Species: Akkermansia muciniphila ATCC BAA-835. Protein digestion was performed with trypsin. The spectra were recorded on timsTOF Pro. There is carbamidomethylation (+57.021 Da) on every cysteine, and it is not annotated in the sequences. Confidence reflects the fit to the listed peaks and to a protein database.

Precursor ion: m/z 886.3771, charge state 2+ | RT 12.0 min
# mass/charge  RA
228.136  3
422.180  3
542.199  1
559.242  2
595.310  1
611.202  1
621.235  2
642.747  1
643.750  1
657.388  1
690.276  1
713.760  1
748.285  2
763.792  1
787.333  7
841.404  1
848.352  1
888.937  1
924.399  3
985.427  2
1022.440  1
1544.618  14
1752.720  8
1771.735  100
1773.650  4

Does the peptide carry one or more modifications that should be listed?
Modifications to report: none.

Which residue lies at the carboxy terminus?
R = arginine.

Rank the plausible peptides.
GGIPYMNDHPMHCSR 0.99

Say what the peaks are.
{"b3": 228.136, "y3": 422.180, "y4": 559.242, "int PYMND": 621.235, "y10^2": 642.747, "y5": 690.276, "y6": 787.333, "b8": 848.352, "y7": 924.399, "b9": 985.427, "y12": 1544.618, "prec": 1771.735}

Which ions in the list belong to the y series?
y3, y4, y5, y6, y7, y10 and y12.

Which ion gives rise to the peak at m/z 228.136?
It is b3 at m/z 228.136: the first 3 residues (GGI), charge 1+.

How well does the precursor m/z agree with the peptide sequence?
Against the calculated m/z of 886.3767, the error is +0.4 ppm.